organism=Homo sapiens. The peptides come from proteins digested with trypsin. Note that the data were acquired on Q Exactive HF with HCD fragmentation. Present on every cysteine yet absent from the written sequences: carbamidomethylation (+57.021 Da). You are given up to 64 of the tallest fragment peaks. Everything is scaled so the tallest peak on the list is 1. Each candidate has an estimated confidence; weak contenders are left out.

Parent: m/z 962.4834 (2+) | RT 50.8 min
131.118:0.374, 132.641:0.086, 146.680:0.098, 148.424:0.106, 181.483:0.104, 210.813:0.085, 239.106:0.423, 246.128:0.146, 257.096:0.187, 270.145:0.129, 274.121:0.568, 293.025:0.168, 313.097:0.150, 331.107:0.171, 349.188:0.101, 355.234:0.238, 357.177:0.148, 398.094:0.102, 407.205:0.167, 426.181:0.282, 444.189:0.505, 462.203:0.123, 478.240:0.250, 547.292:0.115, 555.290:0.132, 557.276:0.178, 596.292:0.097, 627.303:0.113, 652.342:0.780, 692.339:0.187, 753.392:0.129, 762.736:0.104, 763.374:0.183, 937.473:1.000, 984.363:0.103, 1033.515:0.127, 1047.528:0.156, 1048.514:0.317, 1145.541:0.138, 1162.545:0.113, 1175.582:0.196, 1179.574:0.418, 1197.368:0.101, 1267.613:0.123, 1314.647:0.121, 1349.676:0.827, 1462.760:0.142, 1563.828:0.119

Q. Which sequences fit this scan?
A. LCSTIGLNQPSTPTHAAGV
Certainty: almost certain
Runners-up: none found

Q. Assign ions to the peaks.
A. 555.290 y_6, 652.342 y_7, 753.392 y_8, 937.473 y_10, 1179.574 y_12, 1349.676 y_14, 1462.760 y_15, 1563.828 y_16, 274.121 b_2, 462.203 b_4, 1047.528 y_11-H2O, 1048.514 y_11-NH3, 1162.545 y_12-NH3, 444.189 b_4-H2O, 557.276 b_5-H2O, 246.128 a_2, 407.205 PTHA internal, 478.240 PTHAA internal

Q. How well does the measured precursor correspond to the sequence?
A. Computed m/z 962.4833, giving +0.1 ppm error.